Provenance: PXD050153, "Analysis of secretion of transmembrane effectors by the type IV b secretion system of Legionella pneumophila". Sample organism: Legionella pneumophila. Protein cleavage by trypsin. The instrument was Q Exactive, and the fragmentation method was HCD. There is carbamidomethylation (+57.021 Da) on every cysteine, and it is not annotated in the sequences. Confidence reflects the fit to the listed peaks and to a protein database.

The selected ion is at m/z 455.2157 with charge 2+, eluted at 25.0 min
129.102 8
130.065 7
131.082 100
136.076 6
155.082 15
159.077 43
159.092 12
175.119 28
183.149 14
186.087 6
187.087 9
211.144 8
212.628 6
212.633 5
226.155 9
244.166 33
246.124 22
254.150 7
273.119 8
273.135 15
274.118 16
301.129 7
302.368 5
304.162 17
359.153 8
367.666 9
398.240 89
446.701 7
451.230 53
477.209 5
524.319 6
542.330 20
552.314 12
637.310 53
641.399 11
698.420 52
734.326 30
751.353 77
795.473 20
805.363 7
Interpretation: SANWFER
P(correct): 99%
Modified residues: none
Chemical formula: C41H56N12O12
Calculated monoisotopic mass: 908.4141 Da
Precursor error: +3.1 ppm
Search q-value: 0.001
Protein: NADH-quinone oxidoreductase subunit C (nuoC, Q5ZRU0)
Protein's organism: Legionella pneumophila
Observed mass: 908.417 Da
Fragment ions: 131.082 (a2); 751.353 (y5); 451.230 (y3); 637.310 (y4); 159.077 (b2); 734.326 (y5-17); 175.119 (y1); 304.162 (y2); 273.135 (int. NW-28); 159.092 (imm. W); 367.666 (y5-17(2+)); 273.119 (b3); 301.129 (int. NW); 805.363 (y6-17); 446.701 (prec-17(2+)); 186.087 (int. AN)
Probably mixed in: LPGVGQLPK [z=2] - 211.144 (b2); 244.166 (y2); 542.330 (y5); 552.314 (b6); 641.399 (y6); 698.420 (y7); 795.473 (y8)